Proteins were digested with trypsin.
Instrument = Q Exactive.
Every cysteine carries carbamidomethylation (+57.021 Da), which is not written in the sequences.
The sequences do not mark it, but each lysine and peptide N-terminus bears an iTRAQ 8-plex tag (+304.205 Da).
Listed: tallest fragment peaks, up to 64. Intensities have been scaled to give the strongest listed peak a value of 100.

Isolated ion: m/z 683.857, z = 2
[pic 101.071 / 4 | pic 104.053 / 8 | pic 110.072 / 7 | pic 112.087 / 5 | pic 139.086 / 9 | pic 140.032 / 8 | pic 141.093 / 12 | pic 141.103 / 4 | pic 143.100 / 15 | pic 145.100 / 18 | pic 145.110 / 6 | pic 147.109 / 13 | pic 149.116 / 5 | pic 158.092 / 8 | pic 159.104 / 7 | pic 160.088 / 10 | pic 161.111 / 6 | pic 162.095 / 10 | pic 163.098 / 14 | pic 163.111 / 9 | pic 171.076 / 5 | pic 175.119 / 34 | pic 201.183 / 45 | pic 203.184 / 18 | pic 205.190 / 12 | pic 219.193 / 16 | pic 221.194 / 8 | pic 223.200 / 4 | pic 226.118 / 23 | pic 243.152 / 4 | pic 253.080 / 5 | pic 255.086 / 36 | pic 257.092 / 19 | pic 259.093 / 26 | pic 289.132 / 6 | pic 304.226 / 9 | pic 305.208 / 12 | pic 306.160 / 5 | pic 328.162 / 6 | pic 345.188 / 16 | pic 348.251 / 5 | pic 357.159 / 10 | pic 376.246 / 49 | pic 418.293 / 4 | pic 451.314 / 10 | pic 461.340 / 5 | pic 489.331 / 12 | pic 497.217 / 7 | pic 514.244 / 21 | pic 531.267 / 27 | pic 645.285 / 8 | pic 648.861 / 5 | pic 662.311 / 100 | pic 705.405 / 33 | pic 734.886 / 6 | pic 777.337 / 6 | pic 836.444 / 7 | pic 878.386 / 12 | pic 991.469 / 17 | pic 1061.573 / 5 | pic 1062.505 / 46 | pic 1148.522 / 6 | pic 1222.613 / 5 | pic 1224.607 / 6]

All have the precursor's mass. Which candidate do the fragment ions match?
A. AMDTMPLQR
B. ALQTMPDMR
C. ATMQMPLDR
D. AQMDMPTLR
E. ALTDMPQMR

ALTDMPQMR, choice E.

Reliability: 0.99
Fragment annotation: y1 at 175.119 | y2 at 306.160 | y4 at 531.267 | y5 at 662.311 | y6 at 777.337 | y7 at 878.386 | y8 at 991.469 | b1 at 376.246 | b2 at 489.331 | b4 at 705.405 | b5 at 836.444 | b7 at 1061.573 | y1-NH3 at 158.092 | y2-NH3 at 289.132 | y4-NH3 at 514.244 | y5-NH3 at 645.285 | a1 at 348.251 | a2 at 461.340 | internal PQ at 226.118 | internal MPQ at 357.159 | immonium Q at 101.071 | immonium M at 104.053 | immonium R-NH3 at 112.087